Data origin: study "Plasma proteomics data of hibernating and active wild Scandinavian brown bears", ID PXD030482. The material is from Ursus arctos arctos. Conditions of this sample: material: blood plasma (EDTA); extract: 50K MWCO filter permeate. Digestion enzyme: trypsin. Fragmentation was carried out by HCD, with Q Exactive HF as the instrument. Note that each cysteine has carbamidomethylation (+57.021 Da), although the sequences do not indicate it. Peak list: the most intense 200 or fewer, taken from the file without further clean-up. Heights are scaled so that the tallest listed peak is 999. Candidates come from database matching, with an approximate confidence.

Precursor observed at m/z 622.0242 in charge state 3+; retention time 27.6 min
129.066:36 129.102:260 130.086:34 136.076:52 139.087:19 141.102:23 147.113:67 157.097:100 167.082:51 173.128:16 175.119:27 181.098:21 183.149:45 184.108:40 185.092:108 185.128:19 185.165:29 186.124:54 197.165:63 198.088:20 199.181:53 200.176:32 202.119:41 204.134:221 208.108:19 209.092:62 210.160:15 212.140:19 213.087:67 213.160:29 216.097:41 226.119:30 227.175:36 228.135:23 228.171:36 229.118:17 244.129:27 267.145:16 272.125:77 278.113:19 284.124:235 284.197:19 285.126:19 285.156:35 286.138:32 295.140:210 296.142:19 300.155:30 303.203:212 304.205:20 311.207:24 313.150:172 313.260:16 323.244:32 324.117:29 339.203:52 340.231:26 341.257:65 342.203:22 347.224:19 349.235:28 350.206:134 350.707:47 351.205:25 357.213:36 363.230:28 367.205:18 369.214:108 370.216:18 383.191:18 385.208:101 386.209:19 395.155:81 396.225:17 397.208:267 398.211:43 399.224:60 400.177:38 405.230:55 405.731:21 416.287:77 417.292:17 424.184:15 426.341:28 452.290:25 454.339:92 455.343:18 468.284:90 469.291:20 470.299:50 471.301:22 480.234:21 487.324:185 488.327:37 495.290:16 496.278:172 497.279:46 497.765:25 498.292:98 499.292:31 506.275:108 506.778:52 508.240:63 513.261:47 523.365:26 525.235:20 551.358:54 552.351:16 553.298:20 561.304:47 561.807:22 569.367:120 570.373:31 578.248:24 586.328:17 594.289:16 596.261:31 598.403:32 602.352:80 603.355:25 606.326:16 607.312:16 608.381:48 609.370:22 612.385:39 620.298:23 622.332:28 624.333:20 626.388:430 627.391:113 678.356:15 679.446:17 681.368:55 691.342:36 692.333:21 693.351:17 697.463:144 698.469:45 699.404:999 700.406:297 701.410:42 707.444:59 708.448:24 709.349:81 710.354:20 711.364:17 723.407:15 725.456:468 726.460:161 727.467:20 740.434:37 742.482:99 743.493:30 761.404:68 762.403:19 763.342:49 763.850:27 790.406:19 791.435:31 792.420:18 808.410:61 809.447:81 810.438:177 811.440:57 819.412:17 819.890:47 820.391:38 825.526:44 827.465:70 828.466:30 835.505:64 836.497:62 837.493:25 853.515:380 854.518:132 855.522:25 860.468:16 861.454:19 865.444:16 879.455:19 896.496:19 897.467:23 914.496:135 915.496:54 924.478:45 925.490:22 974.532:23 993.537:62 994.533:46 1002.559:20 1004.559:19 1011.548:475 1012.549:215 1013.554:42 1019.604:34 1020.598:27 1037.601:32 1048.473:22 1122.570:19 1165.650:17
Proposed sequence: KVLLDGVQPSQPDALVGK
Probability: 75%
Neutral mass: 1863.051 Da
Labelled peaks:
699.404 y(7)
1011.548 y(10)
725.456 b(7)
626.388 b(6)
853.515 b(8)
700.406 y(7) isotope
397.208 internal PDAL
129.102 y(1)-H2O
284.124 internal PDA
204.134 y(2)
1012.549 y(10) isotope
303.203 y(3)
295.140 internal QPS-H2O
487.324 y(5)
810.438 y(8)-NH3
496.278 internal PDALV
313.150 internal QPS
726.460 b(7) isotope
697.463 a(7)
914.496 y(9)
350.206 y(7)++
854.518 b(8) isotope
569.367 b(5)
627.391 b(6) isotope
185.092 internal PS
506.275 y(10)++
385.208 internal LDGV
157.097 internal GV
454.339 b(4)
809.447 y(8)-H2O
602.352 y(6)
272.125 internal DGV
416.287 y(4)
827.465 y(8)
147.113 y(1)
213.087 internal PD
341.257 b(3)
835.505 b(8)-H2O
993.537 y(10)-H2O
399.224 internal LLDG
707.444 b(7)-H2O
811.440 y(8)-NH3 isotope
405.230 y(8)-H2O++
915.496 y(9) isotope
186.124 y(2)-H2O
551.358 b(5)-H2O
199.181 internal LL-CO
506.778 y(10)++ isotope
167.082 internal PS-H2O
470.299 y(5)-NH3
608.381 b(6)-H2O
561.304 y(11)-H2O++
350.707 y(7)++ isotope
994.533 y(10)-H2O isotope
497.279 internal PDALV isotope
698.469 a(7) isotope
398.211 internal PDAL isotope
701.410 y(7) 2nd isotope
1013.554 y(10) 2nd isotope
216.097 internal SQ
488.327 y(5) isotope
228.171 b(2)
227.175 internal LL
285.156 internal GVQ
130.086 y(1)-NH3
286.138 internal LDG
323.244 b(3)-H2O
200.176 a(2)
1037.601 b(10)
570.373 b(5) isotope
300.155 internal DAL
226.119 internal QP
828.466 y(8) isotope
213.160 internal VL
185.165 internal VL-CO
426.341 a(4)
363.230 b(7)++
855.522 b(8) 2nd isotope
497.765 y(10)-NH3++
603.355 y(6) isotope
708.448 b(7)-H2O isotope
897.467 y(9)-NH3
228.135 internal VQ
471.301 y(5)-NH3 isotope
342.203 internal LLD
561.807 y(11)-H2O++ isotope
405.731 y(8)-H2O++ isotope
727.467 b(7) 2nd isotope
198.088 internal SQ-H2O
553.298 internal PDALVG
304.205 y(3) isotope
284.197 internal ALV
1122.570 y(11)-NH3
386.209 internal LDGV isotope
296.142 internal QPS-H2O isotope
285.126 internal PDA isotope
185.128 internal AL
455.343 b(4) isotope
417.292 y(4) isotope
1165.650 b(11)
229.118 internal LD
313.260 a(3)
210.160 b(2)-H2O